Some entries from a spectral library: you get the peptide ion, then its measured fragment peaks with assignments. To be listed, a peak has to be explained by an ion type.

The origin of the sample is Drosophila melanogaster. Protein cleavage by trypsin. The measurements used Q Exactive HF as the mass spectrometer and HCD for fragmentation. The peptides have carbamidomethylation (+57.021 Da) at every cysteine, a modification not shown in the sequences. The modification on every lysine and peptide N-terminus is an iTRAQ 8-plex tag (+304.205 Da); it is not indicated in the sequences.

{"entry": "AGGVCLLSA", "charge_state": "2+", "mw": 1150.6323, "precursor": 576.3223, "msms": [[133.042,100,"imm C(cam)"],[159.075,6,"y2-H2O"],[173.126,5,"int. LS-CO"],[177.085,67,"y2"],[201.121,20,"int. LS"],[376.243,25,"b1"],[433.262,9,"b2"],[490.283,55,"b3"],[561.359,16,"a4"],[589.351,84,"b4"],[721.385,18,"a5"],[749.381,89,"b5"],[834.468,9,"a6"],[862.461,24,"b6"]]}
Conf.: 99%

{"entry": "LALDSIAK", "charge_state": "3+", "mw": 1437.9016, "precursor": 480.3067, "msms": [[300.151,11,"int. ALD"],[305.207,49,"tag ion"],[390.297,11,"a1"],[418.290,100,"b1"],[451.310,67,"y1"],[489.327,93,"b2"],[522.348,81,"y2"],[717.435,39,"b4"],[786.460,29,"b5-H2O"],[804.467,12,"b5"]]}
Conf.: 99%